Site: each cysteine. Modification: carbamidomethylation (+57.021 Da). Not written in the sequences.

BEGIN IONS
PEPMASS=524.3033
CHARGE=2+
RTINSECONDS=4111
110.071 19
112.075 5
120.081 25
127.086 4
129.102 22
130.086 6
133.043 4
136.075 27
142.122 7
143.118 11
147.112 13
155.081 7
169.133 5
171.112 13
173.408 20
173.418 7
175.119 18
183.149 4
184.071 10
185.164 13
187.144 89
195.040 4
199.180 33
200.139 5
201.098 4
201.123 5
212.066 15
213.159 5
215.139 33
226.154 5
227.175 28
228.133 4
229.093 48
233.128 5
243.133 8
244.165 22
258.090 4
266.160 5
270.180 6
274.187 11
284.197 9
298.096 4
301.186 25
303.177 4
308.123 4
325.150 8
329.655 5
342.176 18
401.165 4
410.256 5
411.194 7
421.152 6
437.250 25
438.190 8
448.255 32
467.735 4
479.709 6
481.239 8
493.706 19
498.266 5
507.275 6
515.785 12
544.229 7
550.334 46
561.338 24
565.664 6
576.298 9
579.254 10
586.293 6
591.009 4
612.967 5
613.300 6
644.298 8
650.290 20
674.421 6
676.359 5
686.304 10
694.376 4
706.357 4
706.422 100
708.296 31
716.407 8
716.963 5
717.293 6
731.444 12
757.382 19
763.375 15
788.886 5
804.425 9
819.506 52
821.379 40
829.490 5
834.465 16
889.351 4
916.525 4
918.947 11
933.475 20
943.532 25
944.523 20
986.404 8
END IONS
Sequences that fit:
#1 NNIK[Formyl]LYVR | high, 90%
Calculated monoisotopic mass: 1046.5873 Da; Mass error: +4.5 ppm; Share of listed intensity explained: 30%; Bond coverage: 6 of 7; Stretches of unproven order: none
Assigned peaks: 706.422 = y5; 819.506 = y6; 229.093 = b2; 550.334 = y4; 136.075 = immonium Y; 437.250 = y3; 757.382 = b6-NH3; 342.176 = b3; 175.119 = y1; 212.066 = b2-NH3; 515.785 = precursor-NH3++; 274.187 = y2; 481.239 = b4-NH3; 325.150 = b3-NH3; 498.266 = b4; 410.256 = y6++; 201.098 = a2; 916.525 = y7-NH3

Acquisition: Species sampled: Homo sapiens. Protease for the digest: trypsin. Fragmentation: HCD; instrument: Orbitrap Fusion.